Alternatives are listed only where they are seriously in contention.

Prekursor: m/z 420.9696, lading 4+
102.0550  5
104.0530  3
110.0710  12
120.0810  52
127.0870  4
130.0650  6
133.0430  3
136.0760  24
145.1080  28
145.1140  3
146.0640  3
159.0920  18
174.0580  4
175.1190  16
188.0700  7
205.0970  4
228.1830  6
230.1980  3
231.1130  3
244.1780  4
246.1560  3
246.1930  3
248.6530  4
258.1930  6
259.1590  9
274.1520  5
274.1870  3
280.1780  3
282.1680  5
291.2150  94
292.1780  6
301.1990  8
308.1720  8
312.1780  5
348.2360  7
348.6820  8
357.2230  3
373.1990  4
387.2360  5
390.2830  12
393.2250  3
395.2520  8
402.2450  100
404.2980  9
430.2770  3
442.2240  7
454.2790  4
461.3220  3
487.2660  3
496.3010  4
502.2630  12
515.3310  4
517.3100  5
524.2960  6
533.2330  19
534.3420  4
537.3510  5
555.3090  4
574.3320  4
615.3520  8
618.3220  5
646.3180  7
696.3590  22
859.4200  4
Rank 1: [+144.1021]-HLWDYTFGPEK[+144.1021] - secure
Mass error: -3.5 ppm | Bond coverage: 7 of 10 | Measured neutral mass: 1679.849 Da
Marked peaks:
* 291.2150 = y1
* 517.3100 = y3
* 259.1590 = y3^2
* 574.3320 = y4
* 282.1680 = b1
* 395.2520 = b2
* 696.3590 = b4
* 348.6820 = b4^2
* 859.4200 = b5
* 274.1870 = y1-NH3
* 402.2450 = y2-H2O
* 205.0970 = FG internal
* 102.0550 = immonium E
* 110.0710 = immonium H
* 120.0810 = immonium F
* 136.0760 = immonium Y
* 159.0920 = immonium W
* 145.1080 = tag ion

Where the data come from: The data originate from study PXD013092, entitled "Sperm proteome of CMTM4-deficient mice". The sample was prepared from Mus musculus. Cmtm4 knockout mice made by CRISPR-Cas9 show male infertility. Sperm proteins from pooled knockout and wild-type mice were compared by iTRAQ-labelled quantitative proteomics. Recorded for this sample: material: sperm; itraq mix: Cmtm4 knockout and wild type. The protein sample was treated with trypsin for digestion. The experiment used Q Exactive as its mass spectrometer.